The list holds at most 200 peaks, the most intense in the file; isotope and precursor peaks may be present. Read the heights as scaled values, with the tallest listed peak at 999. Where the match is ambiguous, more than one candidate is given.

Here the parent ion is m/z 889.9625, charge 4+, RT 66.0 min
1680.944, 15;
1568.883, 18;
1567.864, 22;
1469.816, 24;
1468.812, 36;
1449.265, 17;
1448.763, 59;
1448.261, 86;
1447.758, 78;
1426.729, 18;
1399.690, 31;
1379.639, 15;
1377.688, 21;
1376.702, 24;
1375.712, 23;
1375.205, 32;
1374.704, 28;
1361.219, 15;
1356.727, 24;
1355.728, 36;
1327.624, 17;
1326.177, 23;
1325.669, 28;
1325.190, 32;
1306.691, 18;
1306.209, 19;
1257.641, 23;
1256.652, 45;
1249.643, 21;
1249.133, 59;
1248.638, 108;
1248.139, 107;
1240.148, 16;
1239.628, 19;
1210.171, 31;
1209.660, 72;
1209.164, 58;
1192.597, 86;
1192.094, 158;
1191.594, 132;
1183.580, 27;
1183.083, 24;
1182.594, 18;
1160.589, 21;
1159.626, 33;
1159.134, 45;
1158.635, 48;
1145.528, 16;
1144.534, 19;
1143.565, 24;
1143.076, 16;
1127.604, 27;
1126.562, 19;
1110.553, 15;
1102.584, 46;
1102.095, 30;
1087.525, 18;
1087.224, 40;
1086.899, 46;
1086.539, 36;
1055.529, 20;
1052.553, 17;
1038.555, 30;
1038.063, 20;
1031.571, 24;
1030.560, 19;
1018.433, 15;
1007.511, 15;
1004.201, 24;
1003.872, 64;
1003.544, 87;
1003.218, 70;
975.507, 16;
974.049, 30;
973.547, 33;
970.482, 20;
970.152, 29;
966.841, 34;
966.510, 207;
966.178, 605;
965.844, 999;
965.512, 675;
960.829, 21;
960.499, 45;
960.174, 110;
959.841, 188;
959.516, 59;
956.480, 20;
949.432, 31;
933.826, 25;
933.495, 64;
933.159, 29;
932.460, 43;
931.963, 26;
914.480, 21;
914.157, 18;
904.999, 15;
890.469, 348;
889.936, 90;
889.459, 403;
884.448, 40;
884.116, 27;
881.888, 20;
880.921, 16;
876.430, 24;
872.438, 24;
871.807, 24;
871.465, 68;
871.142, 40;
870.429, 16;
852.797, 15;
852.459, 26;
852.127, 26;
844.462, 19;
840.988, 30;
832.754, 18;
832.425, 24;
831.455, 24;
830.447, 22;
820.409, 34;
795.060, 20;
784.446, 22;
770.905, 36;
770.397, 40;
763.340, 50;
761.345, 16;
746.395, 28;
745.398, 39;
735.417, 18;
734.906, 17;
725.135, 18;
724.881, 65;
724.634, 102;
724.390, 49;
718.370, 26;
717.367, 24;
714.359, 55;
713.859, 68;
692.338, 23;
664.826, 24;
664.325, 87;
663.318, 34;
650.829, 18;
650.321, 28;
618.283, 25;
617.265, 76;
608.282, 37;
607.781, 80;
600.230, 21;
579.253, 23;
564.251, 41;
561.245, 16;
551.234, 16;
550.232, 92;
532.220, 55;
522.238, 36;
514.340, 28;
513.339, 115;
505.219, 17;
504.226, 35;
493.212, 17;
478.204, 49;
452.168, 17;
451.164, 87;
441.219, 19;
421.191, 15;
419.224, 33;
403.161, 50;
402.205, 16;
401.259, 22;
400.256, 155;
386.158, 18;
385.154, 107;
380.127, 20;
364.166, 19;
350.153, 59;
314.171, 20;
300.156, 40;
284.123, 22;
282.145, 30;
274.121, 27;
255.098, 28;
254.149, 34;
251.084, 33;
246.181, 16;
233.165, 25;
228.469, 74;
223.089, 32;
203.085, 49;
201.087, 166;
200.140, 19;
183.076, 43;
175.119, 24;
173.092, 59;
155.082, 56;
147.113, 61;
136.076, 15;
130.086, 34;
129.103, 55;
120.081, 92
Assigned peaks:
- 147.113: y(1)
- 246.181: y(2)
- 400.256: y(4)
- 513.339: y(5)
- 1127.604: y(11)
- 1256.652: y(12)
- 1355.728: y(13)
- 1468.812: y(14)
- 734.906: y(14)(2+)
- 1567.864: y(15)
- 784.446: y(15)(2+)
- 1680.944: y(16)
- 840.988: y(16)(2+)
- 973.547: y(18)(2+)
- 1038.063: y(19)(2+)
- 1102.095: y(20)(2+)
- 1158.635: y(21)(2+)
- 1209.164: y(22)(2+)
- 852.127: y(23)(3+)
- 1306.209: y(24)(2+)
- 871.142: y(24)(3+)
- 914.157: y(25)(3+)
- 933.159: y(26)(3+)
- 1447.758: y(27)(2+)
- 965.512: y(27)(3+)
- 1003.218: y(28)(3+)
- 201.087: b(2)
- 300.156: b(3)
- 403.161: b(4)
- 550.232: b(5)
- 663.318: b(6)
- 129.103: y(1)-H2O
- 130.086: y(1)-NH3
- 1239.628: y(12)-NH3
- 183.076: b(2)-H2O
- 282.145: b(3)-H2O
- 385.154: b(4)-H2O
- 532.220: b(5)-H2O
- 173.092: a(2)
- 522.238: a(5)
- 155.082: internal PG
- 203.085: internal VC
- 223.089: internal CF-CO
- 251.084: internal CF
- 254.149: internal PGV
- 274.121: internal AVC
- 284.123: internal PGE
- 350.153: internal VCF
- 364.166: internal CFI
- 421.191: internal AVCF
- 478.204: internal PGEGH
- 579.253: internal PGEGHT
- 120.081: immonium F
- 386.158: b(4)-H2O M+1
- 401.259: y(4) M+1
- 514.340: y(5) M+1
- 551.234: b(5) M+1
- 852.459: y(23)(3+) M+1
- 852.797: y(23)(3+) M+2
- 933.495: y(26)(3+) M+1
- 933.826: y(26)(3+) M+2
- 965.844: y(27)(3+) M+1
- 966.178: y(27)(3+) M+2
- 966.510: y(27)(3+) M+3
- 974.049: y(18)(2+) M+1
- 1003.544: y(28)(3+) M+1
- 1003.872: y(28)(3+) M+2
- 1004.201: y(28)(3+) M+3
- 1159.134: y(21)(2+) M+1
- 1159.626: y(21)(2+) M+2
- 1209.660: y(22)(2+) M+1
- 1210.171: y(22)(2+) M+2
- 1356.727: y(13) M+1
- 1448.261: y(27)(2+) M+1
- 1448.763: y(27)(2+) M+2
- 1449.265: y(27)(2+) M+3
- 1469.816: y(14) M+1
Proposed peptide: EAVCFIPGEGHTLQEHQIVLVEGGRTQDLPGVK (confidence 0.99)
Mods: none
Molecular formula: C156H250N44O49S
Precursor mass error: +1.8 ppm
Source protein: Small ribosomal subunit protein uS12m (MRPS12, O15235)
Precursor neutral mass: 3555.821 Da
Order taken from the database: E1-A2, H16-Q17, G23-D28, P30-G31

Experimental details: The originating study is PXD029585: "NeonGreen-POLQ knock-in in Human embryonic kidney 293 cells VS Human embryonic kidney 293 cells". The origin of the sample is Homo sapiens. The sample: strain: HEK-293T; material: nuclear extract; extract: mNeonGreen-Trap immunoprecipitation. Proteins were subjected to digestion with trypsin. MS instrument: Orbitrap Exploris 480 | fragmentation: HCD.